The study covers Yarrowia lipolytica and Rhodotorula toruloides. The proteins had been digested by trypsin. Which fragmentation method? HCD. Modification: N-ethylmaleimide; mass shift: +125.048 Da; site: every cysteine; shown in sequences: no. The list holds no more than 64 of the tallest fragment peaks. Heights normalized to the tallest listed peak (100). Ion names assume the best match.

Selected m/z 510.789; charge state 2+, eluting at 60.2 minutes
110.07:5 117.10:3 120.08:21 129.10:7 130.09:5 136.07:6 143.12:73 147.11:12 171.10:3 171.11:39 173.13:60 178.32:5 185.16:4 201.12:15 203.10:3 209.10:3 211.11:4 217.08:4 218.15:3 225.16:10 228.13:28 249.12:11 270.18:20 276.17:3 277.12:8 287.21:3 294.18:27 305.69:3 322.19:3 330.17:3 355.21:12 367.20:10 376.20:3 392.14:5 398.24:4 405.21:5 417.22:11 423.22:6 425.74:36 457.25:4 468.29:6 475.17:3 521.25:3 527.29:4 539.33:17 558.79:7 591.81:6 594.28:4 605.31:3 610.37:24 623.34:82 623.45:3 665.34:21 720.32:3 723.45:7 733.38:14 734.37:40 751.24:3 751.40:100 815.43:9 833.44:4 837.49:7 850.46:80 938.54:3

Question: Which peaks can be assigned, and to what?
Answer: 147.11: y1 +K | 294.18: y2 +F | 423.22: y3 +E | 623.34: y5 +LS | 751.40: y6 +Q | 376.20: y6(2+) | 850.46: y7 +V | 425.74: y7(2+) | 171.11: b2 +GL | 270.18: b3 +V | 398.24: b4 +Q | 129.10: y1-H2O | 130.09: y1-NH3 | 276.17: y2-H2O | 405.21: y3-H2O | 733.38: y6-H2O | 734.37: y6-NH3 | 367.20: y6-H2O(2+) | 833.44: y7-NH3 | 417.22: y7-NH3(2+) | 143.12: a2 | 173.13: LS-CO internal | 201.12: LS internal | 217.08: SE internal | 228.13: VQ internal | 249.12: EF-CO internal | 277.12: EF internal | 120.08: imm. F

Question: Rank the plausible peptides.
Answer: GLVQLSEFK, probability 99%

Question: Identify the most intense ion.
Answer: For m/z 751.40, the assignment is y6: the last 6 residues (QLSEFK), charge 1+.